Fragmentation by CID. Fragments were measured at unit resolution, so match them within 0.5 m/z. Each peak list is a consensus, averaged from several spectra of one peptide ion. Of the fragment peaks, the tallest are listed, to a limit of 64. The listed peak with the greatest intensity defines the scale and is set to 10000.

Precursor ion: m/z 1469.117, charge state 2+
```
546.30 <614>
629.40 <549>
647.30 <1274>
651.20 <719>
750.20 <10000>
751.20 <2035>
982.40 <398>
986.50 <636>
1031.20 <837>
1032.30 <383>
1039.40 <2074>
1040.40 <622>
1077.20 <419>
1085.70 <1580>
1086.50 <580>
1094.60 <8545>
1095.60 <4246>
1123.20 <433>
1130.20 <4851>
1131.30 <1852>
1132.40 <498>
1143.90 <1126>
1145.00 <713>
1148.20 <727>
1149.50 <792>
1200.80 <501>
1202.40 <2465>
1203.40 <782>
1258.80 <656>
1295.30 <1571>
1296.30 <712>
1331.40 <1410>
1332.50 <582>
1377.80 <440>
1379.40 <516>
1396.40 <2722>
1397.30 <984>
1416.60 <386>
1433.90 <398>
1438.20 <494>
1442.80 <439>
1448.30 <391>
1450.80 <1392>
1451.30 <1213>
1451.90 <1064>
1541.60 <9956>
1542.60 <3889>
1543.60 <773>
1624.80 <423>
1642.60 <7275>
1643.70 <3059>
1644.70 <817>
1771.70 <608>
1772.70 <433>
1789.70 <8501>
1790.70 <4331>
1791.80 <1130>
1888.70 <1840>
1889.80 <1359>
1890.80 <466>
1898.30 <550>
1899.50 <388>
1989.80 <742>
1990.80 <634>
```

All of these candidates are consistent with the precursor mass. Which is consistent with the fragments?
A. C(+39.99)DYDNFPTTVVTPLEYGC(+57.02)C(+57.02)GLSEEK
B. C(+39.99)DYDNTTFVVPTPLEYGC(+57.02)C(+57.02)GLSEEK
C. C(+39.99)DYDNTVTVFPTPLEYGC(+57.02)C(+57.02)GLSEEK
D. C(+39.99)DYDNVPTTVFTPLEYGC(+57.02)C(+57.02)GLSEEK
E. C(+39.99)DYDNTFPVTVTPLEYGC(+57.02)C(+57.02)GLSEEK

Pick D, C(+39.99)DYDNVPTTVFTPLEYGC(+57.02)C(+57.02)GLSEEK.

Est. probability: 99%
Explained peaks: 651.20 b5 | 750.20 b6 | 751.20 b6 13C | 982.40 y8 | 986.50 y17-H2O++ | 1031.20 b9-H2O | 1039.40 y9 | 1040.40 y9 13C | 1085.70 y19-H2O++ | 1094.60 y19++ | 1143.90 y20++ | 1202.40 y10 | 1203.40 y10 13C | 1295.30 b11 | 1296.30 b11 13C | 1331.40 y11 | 1332.50 y11 13C | 1379.40 b12-NH3 | 1396.40 b12 | 1397.30 b12 13C | 1541.60 y13 | 1542.60 y13 13C | 1642.60 y14 | 1643.70 y14 13C | 1771.70 y15-H2O | 1789.70 y15 | 1790.70 y15 13C | 1888.70 y16 | 1889.80 y16 13C | 1989.80 y17 | 1990.80 y17 13C